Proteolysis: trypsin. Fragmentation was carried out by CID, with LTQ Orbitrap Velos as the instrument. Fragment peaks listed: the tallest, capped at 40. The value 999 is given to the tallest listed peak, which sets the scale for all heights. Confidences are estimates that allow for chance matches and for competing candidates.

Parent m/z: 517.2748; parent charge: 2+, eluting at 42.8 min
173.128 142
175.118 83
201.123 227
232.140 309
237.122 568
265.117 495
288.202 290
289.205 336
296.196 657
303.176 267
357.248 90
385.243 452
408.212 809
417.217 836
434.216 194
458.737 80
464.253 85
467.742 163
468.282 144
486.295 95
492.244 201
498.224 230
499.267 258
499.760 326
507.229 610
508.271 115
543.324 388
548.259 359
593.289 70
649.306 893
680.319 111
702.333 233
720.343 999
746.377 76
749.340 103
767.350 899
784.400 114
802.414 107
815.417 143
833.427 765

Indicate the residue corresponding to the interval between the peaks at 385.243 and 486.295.
For a gap of 101.052, the match is threonine (T), with residue mass 101.048.

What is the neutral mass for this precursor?
Result 1032.535 Da; calc: (m/z − 1.00728) × 2.

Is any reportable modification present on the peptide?
No.

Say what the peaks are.
- a2+, 173.128
- y1+, 175.118
- b2+, 201.123
- y2+, 232.140
- b3-H2O+, 296.196
- y3+, 303.176
- a4+, 357.248
- b4+, 385.243
- y8-H2O++, 408.212
- y8++, 417.217
- y4+, 434.216
- y9-H2O++, 458.737
- y9++, 467.742
- b5-H2O+, 468.282
- b5+, 486.295
- parent-H2O++, 508.271
- y5+, 548.259
- y6+, 649.306
- y7-H2O+, 702.333
- y7+, 720.343
- b8-H2O+, 784.400
- b8+, 802.414
- y8-H2O+, 815.417
- y8+, 833.427

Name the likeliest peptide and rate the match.
VTIATNMAGR
P(correct): 0.99